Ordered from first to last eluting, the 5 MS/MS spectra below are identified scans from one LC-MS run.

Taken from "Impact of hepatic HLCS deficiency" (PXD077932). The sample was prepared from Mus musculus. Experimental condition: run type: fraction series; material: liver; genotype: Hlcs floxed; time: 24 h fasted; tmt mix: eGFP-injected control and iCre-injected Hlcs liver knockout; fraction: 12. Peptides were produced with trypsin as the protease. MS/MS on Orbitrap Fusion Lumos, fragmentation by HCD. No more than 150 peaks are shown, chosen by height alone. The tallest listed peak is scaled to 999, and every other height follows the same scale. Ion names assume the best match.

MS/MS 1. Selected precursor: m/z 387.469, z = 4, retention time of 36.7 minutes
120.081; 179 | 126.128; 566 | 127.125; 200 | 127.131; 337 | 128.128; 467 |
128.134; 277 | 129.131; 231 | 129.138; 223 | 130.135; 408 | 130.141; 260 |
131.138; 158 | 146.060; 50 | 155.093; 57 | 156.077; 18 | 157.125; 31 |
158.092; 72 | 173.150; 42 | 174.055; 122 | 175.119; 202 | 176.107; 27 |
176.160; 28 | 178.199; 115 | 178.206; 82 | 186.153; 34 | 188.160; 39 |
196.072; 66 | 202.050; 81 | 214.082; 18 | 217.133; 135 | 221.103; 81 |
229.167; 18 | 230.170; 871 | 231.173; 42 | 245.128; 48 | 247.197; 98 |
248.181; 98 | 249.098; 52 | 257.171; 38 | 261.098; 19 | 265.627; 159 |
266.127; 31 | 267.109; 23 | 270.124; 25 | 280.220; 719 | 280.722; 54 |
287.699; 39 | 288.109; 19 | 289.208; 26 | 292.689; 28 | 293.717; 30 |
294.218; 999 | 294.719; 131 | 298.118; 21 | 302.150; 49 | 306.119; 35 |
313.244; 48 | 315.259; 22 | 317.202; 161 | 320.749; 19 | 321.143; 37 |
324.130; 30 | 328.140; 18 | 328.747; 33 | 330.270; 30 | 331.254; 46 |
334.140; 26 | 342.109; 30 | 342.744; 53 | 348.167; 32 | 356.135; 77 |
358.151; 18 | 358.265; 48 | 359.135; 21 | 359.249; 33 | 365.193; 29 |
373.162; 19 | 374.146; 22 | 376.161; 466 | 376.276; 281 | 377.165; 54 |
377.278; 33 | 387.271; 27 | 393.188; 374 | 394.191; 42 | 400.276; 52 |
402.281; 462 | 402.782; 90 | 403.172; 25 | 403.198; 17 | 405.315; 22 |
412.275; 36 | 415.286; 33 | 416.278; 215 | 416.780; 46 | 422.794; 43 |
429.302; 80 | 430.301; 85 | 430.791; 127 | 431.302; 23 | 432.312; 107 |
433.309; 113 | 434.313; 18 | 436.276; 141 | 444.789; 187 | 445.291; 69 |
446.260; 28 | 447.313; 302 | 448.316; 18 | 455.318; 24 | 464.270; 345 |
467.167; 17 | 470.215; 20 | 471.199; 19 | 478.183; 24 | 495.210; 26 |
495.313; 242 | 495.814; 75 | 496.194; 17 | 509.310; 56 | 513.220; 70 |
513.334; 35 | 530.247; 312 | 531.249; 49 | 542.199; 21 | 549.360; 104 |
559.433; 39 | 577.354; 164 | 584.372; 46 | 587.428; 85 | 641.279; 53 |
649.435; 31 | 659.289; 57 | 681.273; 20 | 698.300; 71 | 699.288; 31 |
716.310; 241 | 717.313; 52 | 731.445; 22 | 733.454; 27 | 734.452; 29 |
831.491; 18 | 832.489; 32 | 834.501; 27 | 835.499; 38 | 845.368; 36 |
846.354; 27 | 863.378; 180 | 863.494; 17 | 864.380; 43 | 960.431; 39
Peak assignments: 175.12: y1, 393.19: y2, 530.25: y3, 265.63: y3 2+, 659.29: y4, 716.31: y5, 863.38: y6, 960.43: y7, 587.43: b1, 294.22: b1 2+, 342.74: b2 2+, 416.28: b3 2+, 444.79: b4 2+, 509.31: b5 2+, 158.09: y1-NH3, 376.16: y2-NH3, 513.22: y3-NH3, 641.28: y4-H2O, 321.14: y4-H2O 2+, 698.30: y5-H2O, 699.29: y5-NH3, 845.37: y6-H2O, 846.35: y6-NH3, 436.28: b4-NH3 2+, 559.43: a1, 302.15: internal PFG, 306.12: internal GEH-H2O, 324.13: internal GEH, 334.14: internal FGE, 471.20: internal FGEH, 542.20: internal GEHW[Dioxidation], 120.08: imm(F), 230.17: tag ion, 126.13: tag reporter, 127.13: tag reporter, 127.13: tag reporter, 128.13: tag reporter, 128.13: tag reporter, 129.13: tag reporter, 129.14: tag reporter, 130.14: tag reporter, 130.14: tag reporter, 131.14: tag reporter, 231.17: tag ion 13C, 266.13: y3 2+ 13C, 294.72: b1 2+ 13C, 377.17: y2-NH3 13C, 394.19: y2 13C, 416.78: b3 2+ 13C, 445.29: b4 2+ 13C, 531.25: y3 13C, 717.31: y5 13C, 864.38: y6 13C
Match: [TMT6plex]-K[TMT6plex]PFGEHW[Dioxidation]R [90%]

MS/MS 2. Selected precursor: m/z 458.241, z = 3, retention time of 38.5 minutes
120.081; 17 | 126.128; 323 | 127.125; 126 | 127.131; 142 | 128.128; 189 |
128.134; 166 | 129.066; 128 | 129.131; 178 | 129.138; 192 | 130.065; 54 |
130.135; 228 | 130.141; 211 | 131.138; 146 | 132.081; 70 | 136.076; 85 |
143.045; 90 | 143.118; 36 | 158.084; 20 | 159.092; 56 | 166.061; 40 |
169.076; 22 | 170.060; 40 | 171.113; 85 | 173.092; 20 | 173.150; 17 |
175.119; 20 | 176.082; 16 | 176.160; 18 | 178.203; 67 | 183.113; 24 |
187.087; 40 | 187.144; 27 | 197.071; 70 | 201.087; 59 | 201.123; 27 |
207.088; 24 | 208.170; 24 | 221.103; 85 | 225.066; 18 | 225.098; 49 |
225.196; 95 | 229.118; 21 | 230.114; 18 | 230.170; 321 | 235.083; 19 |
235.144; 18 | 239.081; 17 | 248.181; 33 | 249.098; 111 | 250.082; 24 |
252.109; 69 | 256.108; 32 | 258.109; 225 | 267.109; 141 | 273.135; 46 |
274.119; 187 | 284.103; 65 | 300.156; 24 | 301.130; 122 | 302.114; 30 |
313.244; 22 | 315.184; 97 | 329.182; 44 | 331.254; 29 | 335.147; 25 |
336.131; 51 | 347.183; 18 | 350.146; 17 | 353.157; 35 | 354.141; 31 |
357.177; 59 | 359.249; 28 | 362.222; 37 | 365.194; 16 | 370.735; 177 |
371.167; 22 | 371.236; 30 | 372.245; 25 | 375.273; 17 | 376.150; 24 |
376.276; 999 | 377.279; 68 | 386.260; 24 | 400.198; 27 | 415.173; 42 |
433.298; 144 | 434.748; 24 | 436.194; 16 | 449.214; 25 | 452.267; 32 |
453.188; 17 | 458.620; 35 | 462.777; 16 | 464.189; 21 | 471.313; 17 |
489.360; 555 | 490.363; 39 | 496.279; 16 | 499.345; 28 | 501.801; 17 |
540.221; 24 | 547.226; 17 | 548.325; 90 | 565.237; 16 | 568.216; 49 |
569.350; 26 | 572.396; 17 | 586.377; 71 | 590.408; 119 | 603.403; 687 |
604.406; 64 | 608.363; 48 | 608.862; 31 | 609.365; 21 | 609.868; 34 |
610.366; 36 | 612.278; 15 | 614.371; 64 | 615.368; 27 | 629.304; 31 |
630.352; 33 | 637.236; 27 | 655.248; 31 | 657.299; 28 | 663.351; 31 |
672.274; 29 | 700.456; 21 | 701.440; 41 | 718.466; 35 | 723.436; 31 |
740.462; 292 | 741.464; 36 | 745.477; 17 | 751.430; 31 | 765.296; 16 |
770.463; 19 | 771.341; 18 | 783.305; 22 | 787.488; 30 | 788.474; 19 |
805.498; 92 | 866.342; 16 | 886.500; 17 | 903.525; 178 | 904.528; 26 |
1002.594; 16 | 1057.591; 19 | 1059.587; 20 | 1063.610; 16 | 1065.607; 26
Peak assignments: 376.28: y1, 489.36: y2, 590.41: y3, 718.47: y4, 805.50: y5, 302.11: b2, 568.22: b4, 655.25: b5, 783.31: b6, 359.25: y1-NH3, 572.40: y3-H2O, 700.46: y4-H2O, 701.44: y4-NH3, 787.49: y5-H2O, 788.47: y5-NH3, 462.78: y6-H2O 2+, 284.10: b2-H2O, 637.24: b5-H2O, 765.30: b6-H2O, 866.34: b7-H2O, 274.12: a2, 540.22: a4, 335.15: internal HSQ-H2O, 336.13: internal EHS-H2O, 353.16: internal HSQ, 354.14: internal EHS, 453.19: internal WEH, 159.09: imm(W), 230.17: tag ion, 126.13: tag reporter, 127.13: tag reporter, 127.13: tag reporter, 128.13: tag reporter, 128.13: tag reporter, 129.13: tag reporter, 129.14: tag reporter, 130.14: tag reporter, 130.14: tag reporter, 131.14: tag reporter, 377.28: y1 13C, 490.36: y2 13C
Match: DWEHSQTLK[TMT6plex] [99%]

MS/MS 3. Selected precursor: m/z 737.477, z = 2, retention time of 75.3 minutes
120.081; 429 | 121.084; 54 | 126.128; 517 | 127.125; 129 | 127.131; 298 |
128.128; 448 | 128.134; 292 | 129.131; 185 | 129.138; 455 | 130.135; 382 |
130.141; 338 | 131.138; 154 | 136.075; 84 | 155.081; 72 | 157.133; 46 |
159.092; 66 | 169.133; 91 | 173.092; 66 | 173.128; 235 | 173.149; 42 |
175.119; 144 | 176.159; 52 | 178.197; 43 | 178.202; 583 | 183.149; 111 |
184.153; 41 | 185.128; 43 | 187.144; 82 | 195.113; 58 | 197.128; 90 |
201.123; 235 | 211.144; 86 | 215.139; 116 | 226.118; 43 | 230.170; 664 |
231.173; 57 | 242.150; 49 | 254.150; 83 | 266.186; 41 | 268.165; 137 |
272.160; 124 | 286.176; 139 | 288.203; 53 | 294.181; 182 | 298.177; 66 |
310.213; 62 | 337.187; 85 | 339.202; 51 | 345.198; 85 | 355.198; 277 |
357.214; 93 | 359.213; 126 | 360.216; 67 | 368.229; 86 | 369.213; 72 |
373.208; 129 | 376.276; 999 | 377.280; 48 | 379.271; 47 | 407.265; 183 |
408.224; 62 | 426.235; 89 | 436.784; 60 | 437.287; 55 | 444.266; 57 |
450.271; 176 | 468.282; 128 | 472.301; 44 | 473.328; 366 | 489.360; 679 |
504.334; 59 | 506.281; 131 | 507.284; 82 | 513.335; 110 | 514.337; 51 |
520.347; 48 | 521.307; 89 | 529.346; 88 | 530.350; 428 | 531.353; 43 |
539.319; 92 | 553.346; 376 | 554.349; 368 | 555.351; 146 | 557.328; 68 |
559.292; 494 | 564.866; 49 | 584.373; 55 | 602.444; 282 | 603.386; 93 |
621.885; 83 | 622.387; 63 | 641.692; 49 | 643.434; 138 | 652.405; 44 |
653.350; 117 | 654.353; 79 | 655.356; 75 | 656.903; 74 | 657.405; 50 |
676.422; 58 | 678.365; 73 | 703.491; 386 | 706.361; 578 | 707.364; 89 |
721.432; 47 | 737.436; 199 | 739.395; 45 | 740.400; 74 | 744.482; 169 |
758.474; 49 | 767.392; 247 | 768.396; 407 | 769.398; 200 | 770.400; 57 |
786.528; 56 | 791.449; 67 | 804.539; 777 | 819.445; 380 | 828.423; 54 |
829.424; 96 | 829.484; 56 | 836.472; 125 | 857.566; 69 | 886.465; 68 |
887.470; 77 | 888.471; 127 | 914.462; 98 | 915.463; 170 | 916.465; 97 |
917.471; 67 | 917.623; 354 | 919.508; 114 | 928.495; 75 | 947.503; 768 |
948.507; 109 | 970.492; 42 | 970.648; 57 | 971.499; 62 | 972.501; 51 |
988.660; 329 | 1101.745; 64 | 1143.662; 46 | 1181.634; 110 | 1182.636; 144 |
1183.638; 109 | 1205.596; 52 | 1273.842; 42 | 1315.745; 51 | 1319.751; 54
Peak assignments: 376.28: y1, 489.36: y2, 602.44: y3, 703.49: y4, 804.54: y5, 917.62: y6, 988.66: y7, 1101.75: y8, 201.12: b2, 272.16: b3, 373.21: b4, 557.33: b6, 786.53: y5-H2O, 970.65: y7-H2O, 254.15: b3-H2O, 355.20: b4-H2O, 468.28: b5-H2O, 539.32: b6-H2O, 652.41: b7-H2O, 173.13: a2, 268.17: internal IAT-H2O, 286.18: internal IAT, 357.21: internal ATLA, 230.17: tag ion, 126.13: tag reporter, 127.13: tag reporter, 127.13: tag reporter, 128.13: tag reporter, 128.13: tag reporter, 129.13: tag reporter, 129.14: tag reporter, 130.14: tag reporter, 130.14: tag reporter, 131.14: tag reporter, 231.17: tag ion 13C, 377.28: y1 13C
Match: SIATLAITTLLK[TMT6plex] [99%]

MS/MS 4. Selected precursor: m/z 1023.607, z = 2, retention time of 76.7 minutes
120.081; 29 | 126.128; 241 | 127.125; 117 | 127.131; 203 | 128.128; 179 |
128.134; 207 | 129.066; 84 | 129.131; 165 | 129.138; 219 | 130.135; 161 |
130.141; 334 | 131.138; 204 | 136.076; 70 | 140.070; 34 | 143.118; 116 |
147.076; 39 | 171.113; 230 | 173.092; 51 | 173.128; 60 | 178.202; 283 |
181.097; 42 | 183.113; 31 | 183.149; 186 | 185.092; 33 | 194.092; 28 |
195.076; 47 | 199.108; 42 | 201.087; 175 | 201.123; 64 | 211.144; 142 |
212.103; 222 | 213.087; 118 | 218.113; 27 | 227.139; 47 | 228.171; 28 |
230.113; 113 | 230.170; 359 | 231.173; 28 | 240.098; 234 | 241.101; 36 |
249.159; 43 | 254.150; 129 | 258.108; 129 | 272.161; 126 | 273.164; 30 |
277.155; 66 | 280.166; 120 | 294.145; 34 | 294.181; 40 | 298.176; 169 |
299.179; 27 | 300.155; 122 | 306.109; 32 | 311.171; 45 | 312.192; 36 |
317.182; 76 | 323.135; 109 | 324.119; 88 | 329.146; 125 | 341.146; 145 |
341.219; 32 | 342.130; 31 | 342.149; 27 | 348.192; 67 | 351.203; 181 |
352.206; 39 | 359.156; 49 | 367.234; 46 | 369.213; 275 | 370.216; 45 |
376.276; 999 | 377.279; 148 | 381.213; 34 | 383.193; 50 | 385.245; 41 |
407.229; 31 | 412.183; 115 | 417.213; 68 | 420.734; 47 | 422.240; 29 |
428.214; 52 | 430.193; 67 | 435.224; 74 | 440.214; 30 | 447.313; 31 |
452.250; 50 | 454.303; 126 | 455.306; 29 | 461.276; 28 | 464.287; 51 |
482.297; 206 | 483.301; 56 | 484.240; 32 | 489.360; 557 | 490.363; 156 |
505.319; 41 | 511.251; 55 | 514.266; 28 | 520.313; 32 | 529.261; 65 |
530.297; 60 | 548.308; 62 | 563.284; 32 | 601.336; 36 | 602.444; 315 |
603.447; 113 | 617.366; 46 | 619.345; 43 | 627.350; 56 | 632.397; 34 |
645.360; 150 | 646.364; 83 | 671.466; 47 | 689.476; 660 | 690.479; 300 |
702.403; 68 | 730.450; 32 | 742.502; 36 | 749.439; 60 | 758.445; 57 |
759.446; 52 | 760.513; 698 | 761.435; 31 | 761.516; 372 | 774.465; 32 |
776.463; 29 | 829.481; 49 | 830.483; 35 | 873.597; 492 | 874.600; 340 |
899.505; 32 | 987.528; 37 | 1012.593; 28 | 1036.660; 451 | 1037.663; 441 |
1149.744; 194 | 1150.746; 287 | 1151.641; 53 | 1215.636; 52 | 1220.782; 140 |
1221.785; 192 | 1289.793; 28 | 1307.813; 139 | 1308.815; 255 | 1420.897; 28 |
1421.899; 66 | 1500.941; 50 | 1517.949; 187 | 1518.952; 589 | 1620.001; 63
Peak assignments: 376.28: y1, 489.36: y2, 602.44: y3, 689.48: y4, 760.51: y5, 873.60: y6, 1036.66: y7, 1149.74: y8, 1220.78: y9, 1307.81: y10, 1420.90: y11, 1517.95: y12, 171.11: b2, 300.16: b3, 428.21: b4, 529.26: b5, 671.47: y4-H2O, 742.50: y5-H2O, 1289.79: y10-H2O, 511.25: b5-H2O, 143.12: a2, 272.16: a3, 173.09: internal AE-CO, 173.13: internal LS-CO, 181.10: internal TP-H2O, 183.11: internal LS-H2O, 183.15: internal PL-CO, 199.11: internal TP, 201.09: internal AE, 201.12: internal LS, 211.14: internal PL, 212.10: internal QT-H2O, 230.11: internal QT, 240.10: internal EQ-H2O, 249.16: internal LY-CO, 258.11: internal EQ, 277.16: internal LY, 280.17: internal PLS-H2O, 294.18: internal TPL-H2O, 298.18: internal PLS, 312.19: internal TPL, 329.15: internal AEQ, 341.15: internal EQT-H2O, 348.19: internal ALY, 359.16: internal EQT, 369.21: internal PLSA, 385.25: internal LSAL, 430.19: internal AEQT, 435.22: internal SALY, 461.28: internal ALYL, 482.30: internal PLSAL, 645.36: internal PLSALY, 136.08: imm(Y), 230.17: tag ion, 126.13: tag reporter, 127.13: tag reporter, 127.13: tag reporter, 128.13: tag reporter, 128.13: tag reporter, 129.13: tag reporter, 129.14: tag reporter, 130.14: tag reporter, 130.14: tag reporter, 131.14: tag reporter, 231.17: tag ion 13C, 241.10: internal EQ-H2O 13C, 273.16: a3 13C, 299.18: internal PLS 13C, 342.15: internal EQT-H2O 13C, 370.22: internal PLSA 13C, 377.28: y1 13C, 483.30: internal PLSAL 13C, 490.36: y2 13C, 603.45: y3 13C, 646.36: internal PLSALY 13C, 690.48: y4 13C, 761.52: y5 13C, 874.60: y6 13C, 1037.66: y7 13C, 1221.79: y9 13C
Match: VAEQTPLSALYLASLIK[TMT6plex] [99%]

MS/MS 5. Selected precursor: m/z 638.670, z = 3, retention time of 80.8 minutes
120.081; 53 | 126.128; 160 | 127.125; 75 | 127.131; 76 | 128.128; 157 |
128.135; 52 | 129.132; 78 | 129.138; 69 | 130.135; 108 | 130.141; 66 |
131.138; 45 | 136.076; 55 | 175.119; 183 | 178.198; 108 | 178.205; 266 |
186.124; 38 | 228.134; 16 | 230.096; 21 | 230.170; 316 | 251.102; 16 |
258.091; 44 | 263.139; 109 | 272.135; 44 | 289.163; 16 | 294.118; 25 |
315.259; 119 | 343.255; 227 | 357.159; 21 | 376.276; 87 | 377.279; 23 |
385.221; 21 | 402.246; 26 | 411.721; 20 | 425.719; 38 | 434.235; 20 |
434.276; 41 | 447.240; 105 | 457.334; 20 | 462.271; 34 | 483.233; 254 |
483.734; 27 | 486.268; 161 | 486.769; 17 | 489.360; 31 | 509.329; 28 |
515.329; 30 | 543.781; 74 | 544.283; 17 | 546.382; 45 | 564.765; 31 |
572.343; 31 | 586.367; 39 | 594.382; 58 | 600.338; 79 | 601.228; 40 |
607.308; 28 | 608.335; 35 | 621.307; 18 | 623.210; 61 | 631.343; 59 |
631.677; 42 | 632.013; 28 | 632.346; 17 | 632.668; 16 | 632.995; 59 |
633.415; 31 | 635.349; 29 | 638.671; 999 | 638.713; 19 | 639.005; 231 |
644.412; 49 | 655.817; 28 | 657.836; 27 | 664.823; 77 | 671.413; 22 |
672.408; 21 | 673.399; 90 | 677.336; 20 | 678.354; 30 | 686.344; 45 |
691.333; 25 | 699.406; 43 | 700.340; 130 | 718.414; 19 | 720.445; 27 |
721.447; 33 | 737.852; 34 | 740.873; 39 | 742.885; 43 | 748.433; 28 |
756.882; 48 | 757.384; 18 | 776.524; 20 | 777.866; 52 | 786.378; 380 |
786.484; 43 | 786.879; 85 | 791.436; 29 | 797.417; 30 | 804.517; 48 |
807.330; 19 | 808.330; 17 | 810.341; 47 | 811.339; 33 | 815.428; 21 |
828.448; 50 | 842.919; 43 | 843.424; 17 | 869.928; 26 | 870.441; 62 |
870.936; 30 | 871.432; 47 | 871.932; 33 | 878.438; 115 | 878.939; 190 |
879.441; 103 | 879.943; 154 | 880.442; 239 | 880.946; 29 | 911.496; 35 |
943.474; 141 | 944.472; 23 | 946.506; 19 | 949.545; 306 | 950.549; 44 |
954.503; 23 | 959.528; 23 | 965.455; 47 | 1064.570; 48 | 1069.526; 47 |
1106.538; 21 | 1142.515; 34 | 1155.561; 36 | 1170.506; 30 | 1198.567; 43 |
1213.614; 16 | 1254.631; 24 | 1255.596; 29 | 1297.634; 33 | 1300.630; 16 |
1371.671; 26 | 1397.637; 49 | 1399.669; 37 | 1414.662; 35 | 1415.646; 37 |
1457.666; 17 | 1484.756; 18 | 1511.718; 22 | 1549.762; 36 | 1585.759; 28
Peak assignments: 175.12: y1, 289.16: y2, 402.25: y3, 515.33: y4, 586.37: y5, 673.40: y6, 786.48: y7, 949.55: y8, 543.78: y9 2+, 657.84: y11 2+, 737.85: y12 2+, 786.38: y13 2+, 343.26: b1, 600.34: b3, 699.41: b4, 828.45: b5, 965.46: b6, 1399.67: b10, 272.14: y2-NH3, 385.22: y3-NH3, 1069.53: y9-NH3, 1198.57: y10-NH3, 1297.63: y11-NH3, 1457.67: y12-NH3, 777.87: y13-NH3 2+, 315.26: a1, 572.34: a3, 671.41: a4, 1371.67: a10, 632.67: p-H2O 3+, 633.00: p-NH3 3+, 638.67: p 3+, 357.16: internal PC[Carbamidomethyl]V, 623.21: internal PC[Carbamidomethyl]VED[Cation:Na], 136.08: imm(Y), 230.17: tag ion, 126.13: tag reporter, 127.13: tag reporter, 127.13: tag reporter, 128.13: tag reporter, 128.14: tag reporter, 129.13: tag reporter, 129.14: tag reporter, 130.14: tag reporter, 130.14: tag reporter, 131.14: tag reporter, 544.28: y9 2+ 13C, 639.01: p 3+ 13C, 786.88: y13 2+ 13C, 950.55: y8 13C
Match: [TMT6plex]-LPC[Carbamidomethyl]VEDYLSAILNR and a sodium ion in place of a proton (+21.982 Da), position not fixed by the fragments [90%]